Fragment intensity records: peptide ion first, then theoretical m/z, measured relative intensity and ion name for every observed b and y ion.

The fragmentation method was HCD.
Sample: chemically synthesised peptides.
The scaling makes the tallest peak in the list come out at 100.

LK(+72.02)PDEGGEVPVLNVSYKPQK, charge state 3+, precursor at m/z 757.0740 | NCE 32
147.113[45.21] y1
275.171[22.02] y2
314.207[100.00] b2
372.224[77.34] y3
425.245[5.87] y7++
482.267[10.60] y8++
500.319[11.85] y4
538.809[8.51] y9++
636.869[25.68] y11++
663.382[7.28] y5
750.414[28.34] y6
769.373[2.11] b7
807.946[6.50] y15++
849.483[18.65] y7
872.467[6.95] y16++
885.451[12.54] b16++
898.415[10.93] b8
929.981[3.69] y17++
949.499[1.18] b17++
963.526[19.59] y8
978.507[58.74] y18++
997.484[5.87] b9
1076.610[18.25] y9
1272.731[79.93] y11
1371.799[11.64] y12
1500.842[5.70] y13
1557.864[1.33] y14

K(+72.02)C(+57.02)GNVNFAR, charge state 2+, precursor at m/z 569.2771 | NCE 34
175.119[12.70] y1
246.156[5.55] y2
393.224[6.71] y3
418.175[10.30] b3
507.267[17.27] y4
606.336[12.26] y5
720.379[8.91] y6
777.400[100.00] y7

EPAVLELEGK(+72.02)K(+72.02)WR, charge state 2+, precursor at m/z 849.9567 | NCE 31
175.119[63.38] y1
227.103[12.63] b2
298.140[27.86] b3
361.198[27.39] y2
397.208[19.41] b4
510.292[15.64] b5
530.793[4.93] y7++
561.314[22.57] y3
595.314[2.03] y8++
639.335[12.12] b6
651.856[0.34] y9++
701.390[0.98] y10++
752.419[6.29] b7
761.430[9.01] y4
785.435[1.84] y12++
818.452[81.64] y5
881.461[3.70] b8
947.495[81.45] y6
1060.579[73.05] y7
1138.599[2.02] b10
1189.621[95.46] y8
1302.705[100.00] y9
1338.715[0.36] b11
1401.774[10.94] y10
1472.811[5.91] y11
1524.794[0.37] b12
1569.864[0.92] y12

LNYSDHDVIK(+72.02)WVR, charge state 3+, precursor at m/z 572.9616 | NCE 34
175.119[73.97] y1
228.134[46.48] b2
274.187[22.53] y2
330.695[9.79] y4++
460.267[75.93] y3
562.814[42.46] y8++
620.328[15.95] y9++
660.383[89.75] y4
663.844[41.31] y10++
745.375[55.91] y11++
773.467[86.13] y5
802.397[44.38] y12++
845.342[7.68] b7
872.535[65.48] y6
944.411[15.45] b8
987.562[100.00] y7
1057.495[8.51] b9
1124.621[29.64] y8
1239.648[11.68] y9
1326.680[19.48] y10

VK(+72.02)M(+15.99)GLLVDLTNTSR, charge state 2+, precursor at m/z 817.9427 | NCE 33
175.119[44.48] y1
262.151[6.90] y2
300.192[74.51] b2
363.199[3.63] y3
447.227[10.05] b3
477.242[22.68] y4
504.249[9.61] b4
578.289[17.46] y5
617.333[13.21] b5
691.373[47.34] y6
730.417[5.17] b6
806.400[76.61] y7
829.485[4.52] b7
905.469[74.90] y8
1018.553[100.00] y9
1131.637[22.31] y10
1158.644[3.57] b10
1188.658[98.78] y11
1272.687[33.76] b11
1335.694[42.85] y12

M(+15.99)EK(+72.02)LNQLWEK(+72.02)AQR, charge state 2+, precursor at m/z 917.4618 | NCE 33
175.119[28.76] y1
277.085[11.02] b2
303.178[15.04] y2
374.215[34.67] y3
477.201[100.00] b3
574.331[25.27] y4
590.285[9.11] b4
703.373[39.06] y5
832.387[8.58] b6
889.453[87.84] y6
945.471[5.42] b7
1002.537[48.46] y7
1130.595[36.43] y8
1244.638[96.92] y9
1260.593[3.94] b9
1357.722[58.15] y10
1557.838[11.43] y11